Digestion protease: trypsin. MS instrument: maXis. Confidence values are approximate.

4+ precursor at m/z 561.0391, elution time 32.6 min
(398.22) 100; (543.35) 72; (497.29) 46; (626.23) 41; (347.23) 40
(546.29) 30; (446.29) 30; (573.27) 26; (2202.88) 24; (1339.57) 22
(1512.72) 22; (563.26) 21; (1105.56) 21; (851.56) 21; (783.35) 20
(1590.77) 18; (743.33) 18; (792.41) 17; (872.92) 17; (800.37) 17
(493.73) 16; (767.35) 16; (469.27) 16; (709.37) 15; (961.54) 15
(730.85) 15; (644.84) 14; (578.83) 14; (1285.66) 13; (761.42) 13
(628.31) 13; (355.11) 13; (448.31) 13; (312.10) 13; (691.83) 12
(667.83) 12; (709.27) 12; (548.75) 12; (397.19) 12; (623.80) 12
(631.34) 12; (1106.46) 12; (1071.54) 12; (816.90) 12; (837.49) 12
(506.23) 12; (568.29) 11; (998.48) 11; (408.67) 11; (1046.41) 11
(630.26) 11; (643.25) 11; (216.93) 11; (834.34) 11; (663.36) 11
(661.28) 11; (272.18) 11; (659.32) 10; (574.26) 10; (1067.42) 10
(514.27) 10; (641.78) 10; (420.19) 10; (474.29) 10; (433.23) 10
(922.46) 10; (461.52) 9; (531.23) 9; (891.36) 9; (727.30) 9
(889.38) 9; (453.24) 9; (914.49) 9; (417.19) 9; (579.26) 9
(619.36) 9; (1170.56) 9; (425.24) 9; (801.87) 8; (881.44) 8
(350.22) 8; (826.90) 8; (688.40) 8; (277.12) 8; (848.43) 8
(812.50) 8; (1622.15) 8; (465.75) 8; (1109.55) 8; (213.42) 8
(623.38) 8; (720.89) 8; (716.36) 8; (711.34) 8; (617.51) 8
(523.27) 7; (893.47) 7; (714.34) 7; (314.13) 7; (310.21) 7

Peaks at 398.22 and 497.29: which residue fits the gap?
Gap: 99.07 | Match: valine (V) | Residue mass: 99.07

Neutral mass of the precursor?
First m/z − 1.00728, then × 4: 2240.127 Da.

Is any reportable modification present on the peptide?
Modifications to report: none.

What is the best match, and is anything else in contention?
FLHVPDTFEGHFDGVPVISK - 99%

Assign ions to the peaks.
m/z 347.23: y3+
m/z 446.29: y4+
m/z 543.35: y5+
m/z 272.18: y5++
m/z 350.22: y7++
m/z 961.54: y9+
m/z 716.36: y13++
m/z 872.92: y16++
m/z 922.46: y17++
m/z 398.22: b3+
m/z 497.29: b4+
m/z 709.37: b6+
m/z 714.34: b12++
m/z 800.37: b14++
m/z 792.41: b7-H2O+
m/z 310.21: internal PVI
m/z 314.13: internal PDT

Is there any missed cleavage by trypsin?
The peptide contains none.

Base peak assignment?
m/z 398.22 is due to b3+, that is, the first 3 residues (FLH), charge 1+.